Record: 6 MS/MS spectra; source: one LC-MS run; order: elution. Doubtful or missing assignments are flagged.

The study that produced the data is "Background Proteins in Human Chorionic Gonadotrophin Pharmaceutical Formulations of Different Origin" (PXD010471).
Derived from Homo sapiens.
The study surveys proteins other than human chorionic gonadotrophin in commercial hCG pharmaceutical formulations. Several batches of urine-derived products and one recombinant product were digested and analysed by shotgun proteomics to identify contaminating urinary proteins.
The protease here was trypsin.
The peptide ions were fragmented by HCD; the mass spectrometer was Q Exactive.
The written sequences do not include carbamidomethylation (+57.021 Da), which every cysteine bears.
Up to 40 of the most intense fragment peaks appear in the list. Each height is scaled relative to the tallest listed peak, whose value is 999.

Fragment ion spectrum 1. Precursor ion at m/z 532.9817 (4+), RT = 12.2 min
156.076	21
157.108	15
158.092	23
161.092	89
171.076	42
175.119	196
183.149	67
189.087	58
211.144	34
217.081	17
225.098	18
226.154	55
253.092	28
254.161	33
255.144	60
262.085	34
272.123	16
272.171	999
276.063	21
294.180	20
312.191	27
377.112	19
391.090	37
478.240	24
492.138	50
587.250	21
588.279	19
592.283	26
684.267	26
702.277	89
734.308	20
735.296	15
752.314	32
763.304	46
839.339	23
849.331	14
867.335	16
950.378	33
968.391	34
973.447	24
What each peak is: 175.119 -> y1 +R, 272.171 -> y2 +P, 763.304 -> y6, 973.447 -> y8 +PL, 189.087 -> b2 +ST, 157.108 -> y1-H2O, 158.092 -> y1-NH3, 254.161 -> y2-H2O, 255.144 -> y2-NH3, 171.076 -> b2-H2O, 272.123 -> b3-H2O, 161.092 -> a2, 183.149 -> int. PL-CO, 211.144 -> int. PL, 217.081 -> int. TD, 225.098 -> int. DH-CO, 226.154 -> int. PK, 253.092 -> int. DH, 262.085 -> int. TC, 276.063 -> int. DC, 294.180 -> int. PLT-H2O, 312.191 -> int. PLT, 377.112 -> int. TDC, 391.090 -> int. CDD, 478.240 -> int. PKDH, 492.138 -> int. TCDD, 587.250 -> int. PLTCD, 702.277 -> int. PLTCDD
Peptide call: STTDCGGPKDHPLTCDDPR
P(correct): 0.90

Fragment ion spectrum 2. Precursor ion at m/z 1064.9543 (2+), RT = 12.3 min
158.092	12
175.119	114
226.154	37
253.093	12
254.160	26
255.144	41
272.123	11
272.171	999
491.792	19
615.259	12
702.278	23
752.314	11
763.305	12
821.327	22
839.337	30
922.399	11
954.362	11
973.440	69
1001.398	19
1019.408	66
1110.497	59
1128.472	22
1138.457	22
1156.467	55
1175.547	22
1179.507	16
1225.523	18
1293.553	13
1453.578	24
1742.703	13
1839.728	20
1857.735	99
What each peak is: 175.119 -> y1 +R, 272.171 -> y2 +P, 763.305 -> y6, 973.440 -> y8 +PL, 1110.497 -> y9 +H, 1225.523 -> y10 +D, 1019.408 -> b10, 1156.467 -> b11 +H, 1742.703 -> b16, 1857.735 -> b17 +D, 158.092 -> y1-NH3, 254.160 -> y2-H2O, 255.144 -> y2-NH3, 272.123 -> b3-H2O, 1001.398 -> b10-H2O, 1138.457 -> b11-H2O, 1839.728 -> b17-H2O, 1128.472 -> a11, 226.154 -> int. PK, 253.093 -> int. DH, 702.278 -> int. PLTCDD
Peptide call: STTDCGGPKDHPLTCDDPR
P(correct): 0.90

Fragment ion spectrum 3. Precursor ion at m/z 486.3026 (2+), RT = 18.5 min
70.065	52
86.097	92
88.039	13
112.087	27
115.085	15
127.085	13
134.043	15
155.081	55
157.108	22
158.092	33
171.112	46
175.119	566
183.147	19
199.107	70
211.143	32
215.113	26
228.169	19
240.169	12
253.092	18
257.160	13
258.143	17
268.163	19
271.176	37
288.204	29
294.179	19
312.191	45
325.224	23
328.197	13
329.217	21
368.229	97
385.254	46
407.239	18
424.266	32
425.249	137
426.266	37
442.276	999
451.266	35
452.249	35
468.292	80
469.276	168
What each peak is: none
Peptide call: unassigned

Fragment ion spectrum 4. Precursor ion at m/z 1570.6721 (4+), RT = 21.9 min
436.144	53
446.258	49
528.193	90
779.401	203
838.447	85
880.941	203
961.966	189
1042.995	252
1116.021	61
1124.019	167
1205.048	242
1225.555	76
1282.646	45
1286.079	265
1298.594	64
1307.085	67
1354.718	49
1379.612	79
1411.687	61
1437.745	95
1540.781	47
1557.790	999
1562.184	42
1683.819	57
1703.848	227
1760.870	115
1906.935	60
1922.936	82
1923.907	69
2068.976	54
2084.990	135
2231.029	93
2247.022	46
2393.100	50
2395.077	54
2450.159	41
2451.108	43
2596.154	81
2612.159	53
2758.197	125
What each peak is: none
Peptide call: not identified

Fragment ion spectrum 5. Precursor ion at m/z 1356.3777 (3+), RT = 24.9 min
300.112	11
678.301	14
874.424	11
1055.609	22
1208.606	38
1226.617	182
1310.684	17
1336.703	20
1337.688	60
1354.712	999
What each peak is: 1354.712 -> b11, 1336.703 -> b11-H2O, 1337.688 -> b11-NH3
Peptide call: MARFSYSVIWIMAISKVFELGLVAGLGHQEFARPSR
P(correct): 0.60

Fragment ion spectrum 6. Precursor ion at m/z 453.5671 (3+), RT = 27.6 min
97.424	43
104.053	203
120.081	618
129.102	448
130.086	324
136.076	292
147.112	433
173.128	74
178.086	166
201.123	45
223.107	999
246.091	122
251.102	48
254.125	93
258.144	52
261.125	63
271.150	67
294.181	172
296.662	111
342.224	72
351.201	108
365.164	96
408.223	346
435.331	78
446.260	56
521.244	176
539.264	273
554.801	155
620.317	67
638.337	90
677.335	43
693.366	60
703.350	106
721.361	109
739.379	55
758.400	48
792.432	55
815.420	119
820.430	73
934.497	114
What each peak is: 147.112 -> y1 +K, 294.181 -> y2 +F, 351.201 -> y3 +G, 408.223 -> y4 +G, 539.264 -> y5 +M, 638.337 -> y6 +V, 739.379 -> y7 +T, 554.801 -> y10++ +NRV, 251.102 -> b2 +SY, 521.244 -> b4 +NR, 261.125 -> b4++, 620.317 -> b5 +V, 721.361 -> b6 +T, 820.430 -> b7 +V, 129.102 -> y1-H2O, 130.086 -> y1-NH3, 703.350 -> b6-H2O, 223.107 -> a2, 693.366 -> a6, 792.432 -> a7, 173.128 -> int. VT-CO, 201.123 -> int. VT, 246.091 -> int. MGG, 271.150 -> int. NR, 104.053 -> imm. M, 120.081 -> imm. F, 136.076 -> imm. Y
Peptide call: SYNRVTVMGGFK
P(correct): 0.99